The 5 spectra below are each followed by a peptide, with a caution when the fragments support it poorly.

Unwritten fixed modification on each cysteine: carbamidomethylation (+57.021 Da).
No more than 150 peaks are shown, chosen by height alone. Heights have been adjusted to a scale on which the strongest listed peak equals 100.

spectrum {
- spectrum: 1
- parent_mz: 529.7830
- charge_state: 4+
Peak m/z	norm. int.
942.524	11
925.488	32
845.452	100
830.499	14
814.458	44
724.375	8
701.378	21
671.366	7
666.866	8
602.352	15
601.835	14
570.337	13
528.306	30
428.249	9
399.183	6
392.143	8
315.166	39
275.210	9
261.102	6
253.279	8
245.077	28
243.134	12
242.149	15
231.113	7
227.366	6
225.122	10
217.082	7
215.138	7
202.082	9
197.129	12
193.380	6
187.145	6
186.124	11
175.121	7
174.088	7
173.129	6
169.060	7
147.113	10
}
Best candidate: NSIIELDEFLQLMSAHKK 99%
PTMs: none
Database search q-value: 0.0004
Protein: Glycerol-3-phosphate dehydrogenase (NEMVEDRAFT_v1g246617, A7SPN7)
Protein positions: 631-648
Protein's organism: Nematostella vectensis
Precursor neutral mass: 2115.103 Da
Residues the ladder does not order: N1-S2, E5-E8, F9-L10, S14-H16
Labelled peaks:
814.46 → y7
315.17 → b3
925.49 → y8-NH3
701.38 → y6
601.84 → y10++
570.34 → y5
942.52 → y8
147.11 → y1
428.25 → b4
202.08 → b2
275.21 → y2
392.14 → internal DEF
174.09 → a2

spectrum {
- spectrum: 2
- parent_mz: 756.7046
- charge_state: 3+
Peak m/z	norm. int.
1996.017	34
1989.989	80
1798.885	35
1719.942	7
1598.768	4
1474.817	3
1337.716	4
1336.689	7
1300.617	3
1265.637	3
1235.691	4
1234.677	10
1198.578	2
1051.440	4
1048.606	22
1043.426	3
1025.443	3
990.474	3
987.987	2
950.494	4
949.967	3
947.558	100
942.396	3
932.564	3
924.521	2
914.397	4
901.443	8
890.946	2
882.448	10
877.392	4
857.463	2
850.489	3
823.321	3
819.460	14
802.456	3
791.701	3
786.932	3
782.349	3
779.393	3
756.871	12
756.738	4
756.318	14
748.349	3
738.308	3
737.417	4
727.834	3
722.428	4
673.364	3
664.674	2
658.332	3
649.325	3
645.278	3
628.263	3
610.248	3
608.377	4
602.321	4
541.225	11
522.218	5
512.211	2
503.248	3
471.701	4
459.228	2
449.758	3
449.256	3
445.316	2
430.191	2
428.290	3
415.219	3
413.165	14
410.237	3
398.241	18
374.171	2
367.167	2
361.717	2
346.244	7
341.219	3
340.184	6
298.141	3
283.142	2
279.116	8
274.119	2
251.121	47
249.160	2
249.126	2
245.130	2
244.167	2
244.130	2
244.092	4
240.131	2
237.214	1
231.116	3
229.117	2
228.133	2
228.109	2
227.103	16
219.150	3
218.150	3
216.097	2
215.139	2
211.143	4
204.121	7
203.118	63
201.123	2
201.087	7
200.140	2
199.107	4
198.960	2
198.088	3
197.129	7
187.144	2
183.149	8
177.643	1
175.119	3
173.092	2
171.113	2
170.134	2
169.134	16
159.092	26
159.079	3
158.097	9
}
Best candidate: no peptide assigned
Precursor neutral mass: 2267.092 Da

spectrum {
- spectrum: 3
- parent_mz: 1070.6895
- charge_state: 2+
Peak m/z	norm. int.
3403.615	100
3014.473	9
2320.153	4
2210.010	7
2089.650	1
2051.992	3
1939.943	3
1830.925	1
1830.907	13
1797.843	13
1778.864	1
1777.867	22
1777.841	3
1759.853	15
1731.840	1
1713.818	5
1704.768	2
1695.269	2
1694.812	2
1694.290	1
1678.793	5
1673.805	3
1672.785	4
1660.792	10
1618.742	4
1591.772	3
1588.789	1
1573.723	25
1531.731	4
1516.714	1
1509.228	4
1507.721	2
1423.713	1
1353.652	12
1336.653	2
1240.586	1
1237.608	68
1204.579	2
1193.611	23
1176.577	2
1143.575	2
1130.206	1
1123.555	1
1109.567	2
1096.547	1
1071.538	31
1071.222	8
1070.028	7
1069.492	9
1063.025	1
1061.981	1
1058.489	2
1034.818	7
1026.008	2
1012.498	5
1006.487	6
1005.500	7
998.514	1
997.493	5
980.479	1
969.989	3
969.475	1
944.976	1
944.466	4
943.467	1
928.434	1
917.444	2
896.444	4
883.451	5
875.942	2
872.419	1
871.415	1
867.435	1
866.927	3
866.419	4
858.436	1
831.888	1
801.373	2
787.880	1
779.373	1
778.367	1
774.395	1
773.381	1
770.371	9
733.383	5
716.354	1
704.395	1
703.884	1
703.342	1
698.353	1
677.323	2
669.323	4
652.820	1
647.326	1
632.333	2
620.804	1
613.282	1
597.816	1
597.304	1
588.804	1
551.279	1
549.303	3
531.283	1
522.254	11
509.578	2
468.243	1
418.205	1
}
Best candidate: no reliable match
Precursor neutral mass: 2139.364 Da

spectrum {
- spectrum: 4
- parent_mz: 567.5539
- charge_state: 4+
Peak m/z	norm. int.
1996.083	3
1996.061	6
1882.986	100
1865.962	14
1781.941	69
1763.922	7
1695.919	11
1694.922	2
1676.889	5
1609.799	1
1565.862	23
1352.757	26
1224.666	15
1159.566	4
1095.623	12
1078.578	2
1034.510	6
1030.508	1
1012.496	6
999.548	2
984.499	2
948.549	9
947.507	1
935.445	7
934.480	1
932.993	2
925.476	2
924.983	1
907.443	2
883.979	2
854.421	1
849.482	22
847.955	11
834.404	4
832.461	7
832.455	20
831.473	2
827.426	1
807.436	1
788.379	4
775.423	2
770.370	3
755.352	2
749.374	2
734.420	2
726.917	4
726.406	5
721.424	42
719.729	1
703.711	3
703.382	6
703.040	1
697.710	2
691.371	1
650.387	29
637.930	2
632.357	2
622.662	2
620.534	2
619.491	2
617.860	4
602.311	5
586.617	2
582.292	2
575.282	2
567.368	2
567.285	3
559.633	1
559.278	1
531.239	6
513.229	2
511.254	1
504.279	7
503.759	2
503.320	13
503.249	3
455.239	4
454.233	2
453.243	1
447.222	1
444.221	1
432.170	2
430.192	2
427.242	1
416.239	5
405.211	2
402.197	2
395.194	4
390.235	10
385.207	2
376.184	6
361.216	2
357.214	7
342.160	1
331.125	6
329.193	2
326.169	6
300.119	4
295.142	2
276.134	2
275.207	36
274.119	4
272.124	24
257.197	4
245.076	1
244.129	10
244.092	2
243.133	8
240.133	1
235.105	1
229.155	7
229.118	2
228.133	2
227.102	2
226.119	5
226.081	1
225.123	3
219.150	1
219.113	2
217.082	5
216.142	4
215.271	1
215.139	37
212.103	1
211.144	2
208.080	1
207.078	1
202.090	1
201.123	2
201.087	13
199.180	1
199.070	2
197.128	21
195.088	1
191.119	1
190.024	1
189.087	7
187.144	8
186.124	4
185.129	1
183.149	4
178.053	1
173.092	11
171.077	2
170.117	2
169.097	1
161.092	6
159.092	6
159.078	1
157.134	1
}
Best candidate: unassigned
Precursor neutral mass: 2266.186 Da

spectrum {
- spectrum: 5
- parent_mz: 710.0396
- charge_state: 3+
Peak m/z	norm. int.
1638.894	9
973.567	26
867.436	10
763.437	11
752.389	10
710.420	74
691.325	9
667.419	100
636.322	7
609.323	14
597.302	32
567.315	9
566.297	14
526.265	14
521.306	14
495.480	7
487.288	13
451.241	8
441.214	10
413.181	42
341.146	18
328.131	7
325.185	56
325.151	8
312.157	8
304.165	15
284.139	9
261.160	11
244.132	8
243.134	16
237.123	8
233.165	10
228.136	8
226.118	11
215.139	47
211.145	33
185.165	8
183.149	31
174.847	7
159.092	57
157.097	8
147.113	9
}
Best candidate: no reliable match
Precursor neutral mass: 2127.097 Da

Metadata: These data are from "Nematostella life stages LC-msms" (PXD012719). organism=Nematostella vectensis. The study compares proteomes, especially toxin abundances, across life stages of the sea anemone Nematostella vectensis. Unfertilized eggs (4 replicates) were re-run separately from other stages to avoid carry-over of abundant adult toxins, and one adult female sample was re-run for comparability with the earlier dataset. The protein sample was treated with trypsin for digestion. Spectra were acquired on Q Exactive. Note that fragments of known charge are reported as if singly charged.